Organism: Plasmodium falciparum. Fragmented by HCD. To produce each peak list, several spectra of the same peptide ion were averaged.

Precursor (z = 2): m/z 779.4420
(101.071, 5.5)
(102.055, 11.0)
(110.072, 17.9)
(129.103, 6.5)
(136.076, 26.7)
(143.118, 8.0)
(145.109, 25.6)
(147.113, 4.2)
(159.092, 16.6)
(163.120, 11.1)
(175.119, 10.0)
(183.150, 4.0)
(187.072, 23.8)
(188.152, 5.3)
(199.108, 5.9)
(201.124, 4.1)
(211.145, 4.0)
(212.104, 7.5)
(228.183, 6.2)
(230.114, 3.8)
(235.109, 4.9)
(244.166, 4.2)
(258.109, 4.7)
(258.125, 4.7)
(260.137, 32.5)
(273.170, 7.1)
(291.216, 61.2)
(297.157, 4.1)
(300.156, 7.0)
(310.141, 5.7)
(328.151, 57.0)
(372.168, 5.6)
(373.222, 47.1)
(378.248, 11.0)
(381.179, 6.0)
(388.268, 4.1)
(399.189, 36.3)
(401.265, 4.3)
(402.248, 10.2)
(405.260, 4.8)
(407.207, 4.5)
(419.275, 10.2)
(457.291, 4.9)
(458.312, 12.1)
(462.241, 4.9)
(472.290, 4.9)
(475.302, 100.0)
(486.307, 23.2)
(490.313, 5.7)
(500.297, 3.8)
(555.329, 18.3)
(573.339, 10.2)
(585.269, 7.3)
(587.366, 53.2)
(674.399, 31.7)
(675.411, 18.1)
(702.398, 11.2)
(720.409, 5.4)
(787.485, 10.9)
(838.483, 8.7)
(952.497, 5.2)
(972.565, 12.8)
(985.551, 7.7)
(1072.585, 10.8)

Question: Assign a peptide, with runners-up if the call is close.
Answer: [iTRAQ4plex]-DLISFYSLPSK[iTRAQ4plex]
Probability: 99%

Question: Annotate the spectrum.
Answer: y3 = 475.302, y1 = 291.216, b2 = 373.222, b1 = 260.137, immonium Y = 136.076, cleaved tag = 145.109, b3 = 486.307, b4-H2O = 555.329, a3 = 458.312, b5-H2O = 702.398, y2 = 378.248, y8 = 1072.585, b4 = 573.339, y6 = 838.483, y7 = 985.551, b5 = 720.409, b7-H2O = 952.497, y3-H2O = 457.291, int SF = 235.109, int IS = 201.124, int LP = 211.145, int LP-CO = 183.150